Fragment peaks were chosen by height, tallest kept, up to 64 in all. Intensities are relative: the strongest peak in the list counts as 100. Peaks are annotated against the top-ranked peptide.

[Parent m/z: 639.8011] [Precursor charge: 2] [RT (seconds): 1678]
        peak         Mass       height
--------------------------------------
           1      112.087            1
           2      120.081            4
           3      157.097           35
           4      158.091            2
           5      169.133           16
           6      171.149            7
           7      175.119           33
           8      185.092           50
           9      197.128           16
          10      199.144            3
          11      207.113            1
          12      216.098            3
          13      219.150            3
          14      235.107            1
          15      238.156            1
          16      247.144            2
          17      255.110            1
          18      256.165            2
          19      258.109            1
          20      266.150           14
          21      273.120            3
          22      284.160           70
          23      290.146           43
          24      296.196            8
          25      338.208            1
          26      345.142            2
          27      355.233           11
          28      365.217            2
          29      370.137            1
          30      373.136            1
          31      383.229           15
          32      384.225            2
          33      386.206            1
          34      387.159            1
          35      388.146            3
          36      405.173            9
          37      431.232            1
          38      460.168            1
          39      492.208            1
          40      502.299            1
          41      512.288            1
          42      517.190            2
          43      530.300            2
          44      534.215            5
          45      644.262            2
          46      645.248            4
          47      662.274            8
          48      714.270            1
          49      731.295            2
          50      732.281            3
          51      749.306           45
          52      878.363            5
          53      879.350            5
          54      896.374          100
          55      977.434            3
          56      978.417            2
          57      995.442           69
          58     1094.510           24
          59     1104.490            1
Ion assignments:
ion	m/z
y(1) +R	175.119
y(2) +D	290.146
y(3) +D	405.173
y(4) +E	534.215
y(5) +Q	662.274
y(6) +S	749.306
y(7) +F	896.374
y(8) +V	995.442
y(9) +V	1094.510
b(2) +SP	185.092
b(3) +V	284.160
b(4) +V	383.229
b(5) +F	530.300
b(10)	1104.490
y(1)-NH3	158.091
y(2)-NH3	273.120
y(3)-H2O	387.159
y(3)-NH3	388.146
y(4)-NH3	517.190
y(5)-H2O	644.262
y(5)-NH3	645.248
y(6)-H2O	731.295
y(6)-NH3	732.281
y(7)-H2O	878.363
y(7)-NH3	879.350
y(8)-H2O	977.434
y(8)-NH3	978.417
b(3)-H2O	266.150
b(4)-H2O	365.217
b(5)-H2O	512.288
a(2)	157.097
a(3)	256.165
a(4)	355.233
a(5)	502.299
int. PV-CO	169.133
int. VV-CO	171.149
int. PV	197.128
int. VV	199.144
int. FS-CO	207.113
int. SQ	216.098
int. VF-CO	219.150
int. FS	235.107
int. VF	247.144
int. QE	258.109
int. PVV	296.196
int. SQE	345.142
int. QED	373.136
int. SQED	460.168
int. FSQE	492.208
immonium R-NH3	112.087
immonium F	120.081
ID: SPVVFSQEDDR [0.99]
Calculated mass: 1277.5888 Da; Error: -0.9 ppm; Explained intensity: 98%; Cleavages seen: 9 of 10; Residues the ladder does not order: S1-P2

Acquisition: Sample conditions: run type: standard. Fragmentation: HCD. Material: synthetic peptides.